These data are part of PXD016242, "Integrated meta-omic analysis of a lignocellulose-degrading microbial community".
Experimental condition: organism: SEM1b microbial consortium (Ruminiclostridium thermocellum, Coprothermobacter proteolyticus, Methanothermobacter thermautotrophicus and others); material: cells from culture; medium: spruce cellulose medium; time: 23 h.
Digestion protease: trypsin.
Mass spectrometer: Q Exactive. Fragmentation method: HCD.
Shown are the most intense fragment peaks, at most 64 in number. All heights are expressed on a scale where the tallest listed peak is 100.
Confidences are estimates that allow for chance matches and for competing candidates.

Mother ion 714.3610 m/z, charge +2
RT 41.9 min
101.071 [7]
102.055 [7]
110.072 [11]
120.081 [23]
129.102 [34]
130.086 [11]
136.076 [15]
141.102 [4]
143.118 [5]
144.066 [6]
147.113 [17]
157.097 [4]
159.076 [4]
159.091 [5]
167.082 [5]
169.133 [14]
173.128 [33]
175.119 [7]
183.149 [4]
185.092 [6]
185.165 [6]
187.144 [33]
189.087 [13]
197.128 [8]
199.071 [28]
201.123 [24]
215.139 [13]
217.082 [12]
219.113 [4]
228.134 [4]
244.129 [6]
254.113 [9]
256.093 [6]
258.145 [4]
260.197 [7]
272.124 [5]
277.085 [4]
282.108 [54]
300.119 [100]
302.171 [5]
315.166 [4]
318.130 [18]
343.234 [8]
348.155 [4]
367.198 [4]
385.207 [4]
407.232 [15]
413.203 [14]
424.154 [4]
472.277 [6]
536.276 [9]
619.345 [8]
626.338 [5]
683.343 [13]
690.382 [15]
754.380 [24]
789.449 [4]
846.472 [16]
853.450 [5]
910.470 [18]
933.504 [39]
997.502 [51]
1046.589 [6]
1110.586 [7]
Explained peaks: 147.11 y1 | 260.20 y2 | 407.23 y3 | 536.28 y4 | 683.34 y5 | 754.38 y6 | 853.45 y7 | 910.47 y8 | 997.50 y9 | 1110.59 y10 | 217.08 b2 | 318.13 b3 | 129.10 y1-H2O | 130.09 y1-NH3 | 343.23 y3-CH4SO | 472.28 y4-CH4SO | 619.35 y5-CH4SO | 690.38 y6-CH4SO | 789.45 y7-CH4SO | 846.47 y8-CH4SO | 933.50 y9-CH4SO | 1046.59 y10-CH4SO | 199.07 b2-H2O | 300.12 b3-H2O | 413.20 b4-H2O | 189.09 a2 | 157.10 GV internal | 173.13 IS-CO internal | 187.14 TI-CO internal | 197.13 TI-H2O internal | 201.12 IS internal | 215.14 TI internal | 219.11 AF internal | 228.13 GVA internal | 244.13 SGV internal | 258.15 ISG internal | 277.09 EM(+15.99) internal | 302.17 TIS internal | 315.17 SGVA internal | 348.16 AFE internal | 424.15 FEM(+15.99) internal | 102.06 imm. E | 120.08 imm. F
Plausible peptides:
1. DTTISGVAFEM(+15.99)LK	0.99
Modifications: oxidation on M11 | Calculated mass: 1426.7014 Da | Bonds covered: 11 of 12 | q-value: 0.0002 | Protein's organism: Thermoclostridium stercorarium | Order taken from the database: D1-T2